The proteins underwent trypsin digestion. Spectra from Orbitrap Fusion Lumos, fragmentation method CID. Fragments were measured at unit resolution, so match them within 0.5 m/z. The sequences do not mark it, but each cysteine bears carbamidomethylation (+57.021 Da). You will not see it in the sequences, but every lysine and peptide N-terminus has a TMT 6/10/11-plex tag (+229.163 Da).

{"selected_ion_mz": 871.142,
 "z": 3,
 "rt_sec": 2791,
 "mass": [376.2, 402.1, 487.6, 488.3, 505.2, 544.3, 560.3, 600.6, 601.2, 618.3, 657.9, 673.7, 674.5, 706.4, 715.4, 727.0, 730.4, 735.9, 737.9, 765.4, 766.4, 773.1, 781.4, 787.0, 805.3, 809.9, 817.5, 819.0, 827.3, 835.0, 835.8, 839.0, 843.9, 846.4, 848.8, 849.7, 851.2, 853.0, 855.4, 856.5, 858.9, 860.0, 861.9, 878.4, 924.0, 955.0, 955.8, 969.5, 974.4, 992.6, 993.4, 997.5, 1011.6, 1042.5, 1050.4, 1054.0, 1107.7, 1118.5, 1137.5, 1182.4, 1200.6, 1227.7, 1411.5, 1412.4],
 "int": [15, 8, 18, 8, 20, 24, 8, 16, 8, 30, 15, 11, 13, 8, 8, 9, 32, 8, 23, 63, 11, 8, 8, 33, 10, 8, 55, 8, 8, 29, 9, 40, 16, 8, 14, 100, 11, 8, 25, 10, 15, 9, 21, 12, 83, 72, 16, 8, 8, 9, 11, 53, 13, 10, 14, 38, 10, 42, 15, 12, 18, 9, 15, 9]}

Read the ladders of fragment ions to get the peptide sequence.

The precursor at m/z 871.142, charge 3+, has a neutral mass of 2610.404 Da.

Starting from water plus a proton (19.018), the y series reads from the C-terminus:
y1 376.2: +357.2 = K(+229.16)
y2 505.2: +129.0 = E
y3 618.3: +113.1 = L/I
y4 765.4: +147.1 = F
y5 878.4: +113.0 = L/I
y6 993.4: +115.0 = D
y7 1050.4: +57.0 = G
y8 1137.5: +87.1 = S
y10 1411.5: +274.0 = maybe C(+57.02) + N, or H + H; order not shown
From the final y ion to the whole peptide (MH+): 1199.9 = an open gap

From a start of one proton (1.007), the b ions read from the N-terminal end:
b? 827.3: +826.3 = an open gap
b? 974.4: +147.1 = F
b? 1200.6: +226.2 = maybe E + P, or L/I + L/I; order not shown

Reading, N- to C-terminus: {826.3}F{226.2}{274.0}SGDLFLEK (unresolved stretches are given as masses). Mass does not tell L from I, so L stands for either.

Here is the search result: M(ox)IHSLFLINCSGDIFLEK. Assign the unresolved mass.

826.3 = (tmt)-M(ox)IHSL (calculated 826.457)
226.2 = LI (calculated 226.168)
274.0 = NC(cam) (calculated 274.074)
Peptide mass: 2610.396 Da (calculated).

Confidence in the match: 98%
Identified fragments:
  376.2 y1
  487.6 b6^2
  505.2 y2
  544.3 b7^2
  560.3 y8-H2O^2
  601.2 y3-NH3 or b8^2
  618.3 y3
  657.9 b9^2
  706.4 y10^2
  737.9 b10^2
  765.4 y4
  766.4 y4 13C
  781.4 b11^2
  809.9 b12^2
  827.3 b5
  878.4 y5
  924.0 b14^2
  974.4 b6
  993.4 y6
  997.5 b15^2
  1050.4 y7
  1054.0 b16^2
  1118.5 b17^2 or y17^2
  1137.5 y8
  1200.6 b8
  1411.5 y10
  1412.4 y10 13C